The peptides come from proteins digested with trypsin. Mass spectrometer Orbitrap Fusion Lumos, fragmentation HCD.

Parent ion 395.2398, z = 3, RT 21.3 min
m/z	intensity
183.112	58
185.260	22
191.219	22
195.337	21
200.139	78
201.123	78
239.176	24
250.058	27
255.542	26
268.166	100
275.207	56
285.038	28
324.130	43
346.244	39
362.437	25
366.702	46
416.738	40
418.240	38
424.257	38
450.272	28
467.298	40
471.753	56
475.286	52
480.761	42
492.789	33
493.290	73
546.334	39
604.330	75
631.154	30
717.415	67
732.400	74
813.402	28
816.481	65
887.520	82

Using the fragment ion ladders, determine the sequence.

A neutral mass of 1182.698 Da follows from the precursor at m/z 395.2398 with charge 3+.

The y ladder begins at 19.018 (water plus a proton) and is read from the C-terminus:
y2 275.207: +256.189 = maybe K + K
y3 346.244: +71.037 = A
y4 475.286: +129.042 = E
y5 604.330: +129.044 = E
y6 717.415: +113.085 = L/I
y7 816.481: +99.066 = V
y8 887.520: +71.039 = A
Remainder from the last y ion to MH+: 296.18 = a gap that this step does not resolve

Beginning at a proton (1.007), read the b ions from the N-terminus:
b2 200.139: +199.132 = a gap, perhaps A + K
b? 467.298: +267.159 = a gap that this step does not resolve

From b 200.139, y 887.520 and the neutral mass: 97.05 = P

Result: [199.132 Da]PAVLEEA[256.189 Da], incomplete where a mass is shown. Read L as L or I.

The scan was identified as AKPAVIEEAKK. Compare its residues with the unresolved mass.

AK weighs 199.132, for the gap of 199.132.
KK weighs 256.190, for the gap of 256.189.
The whole peptide comes to 1182.697 Da, against 1182.698 measured.

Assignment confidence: very strong
Peak identities:
183.112,b2-NH3
200.139,b2
268.166,internal PAV
275.207,y2
346.244,y3
450.272,b5-NH3
467.298,b5
475.286,y4
492.789,y9^2
604.330,y5
717.415,y6
816.481,y7
887.520,y8